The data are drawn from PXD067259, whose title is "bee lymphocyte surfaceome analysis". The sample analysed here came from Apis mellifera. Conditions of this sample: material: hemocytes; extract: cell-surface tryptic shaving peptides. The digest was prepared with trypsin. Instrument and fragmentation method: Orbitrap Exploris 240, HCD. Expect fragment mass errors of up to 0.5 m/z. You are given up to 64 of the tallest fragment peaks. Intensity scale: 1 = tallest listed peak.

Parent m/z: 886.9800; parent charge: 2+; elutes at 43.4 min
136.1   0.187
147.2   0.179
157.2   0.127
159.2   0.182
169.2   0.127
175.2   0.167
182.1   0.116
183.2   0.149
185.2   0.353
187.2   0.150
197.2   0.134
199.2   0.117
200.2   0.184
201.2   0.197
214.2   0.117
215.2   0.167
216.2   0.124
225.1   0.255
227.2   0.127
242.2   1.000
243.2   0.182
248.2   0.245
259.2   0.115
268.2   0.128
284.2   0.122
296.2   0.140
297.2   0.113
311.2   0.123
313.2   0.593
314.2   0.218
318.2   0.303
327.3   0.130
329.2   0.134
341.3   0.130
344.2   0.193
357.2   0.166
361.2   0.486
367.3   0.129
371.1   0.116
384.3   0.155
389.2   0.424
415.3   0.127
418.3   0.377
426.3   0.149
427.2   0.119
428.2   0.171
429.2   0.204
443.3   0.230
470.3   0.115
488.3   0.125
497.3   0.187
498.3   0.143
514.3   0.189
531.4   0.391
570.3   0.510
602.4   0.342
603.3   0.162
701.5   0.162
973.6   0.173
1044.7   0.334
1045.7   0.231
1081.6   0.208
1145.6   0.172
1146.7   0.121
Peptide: IQAMDAVASNAVALGLTK 0.99
Theoretical neutral mass: 1771.9502 Da | Backbone bonds with an ion: 11 of 17 | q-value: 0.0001 | Protein match: Poly(U)-binding-splicing factor half pint isoform X1 (LOC725115, A0A7M7LN55) | Residues: 334-351 | Residues whose order the peaks leave open: I1-Q2, M4-V7, S9-A11
Ions assigned:
* 147.2 = y1+
* 214.2 = a2+
* 225.1 = b2-NH3+
* 242.2 = b2+
* 248.2 = y2+
* 296.2 = b3-NH3+
* 313.2 = b3+
* 361.2 = y3+
* 418.3 = y4+
* 426.3 = b4-H2O+
* 531.4 = y5+
* 602.4 = y6+
* 603.3 = y6+ 13C
* 701.5 = y7+
* 973.6 = y10+
* 1044.7 = y11+
* 1045.7 = y11+ 13C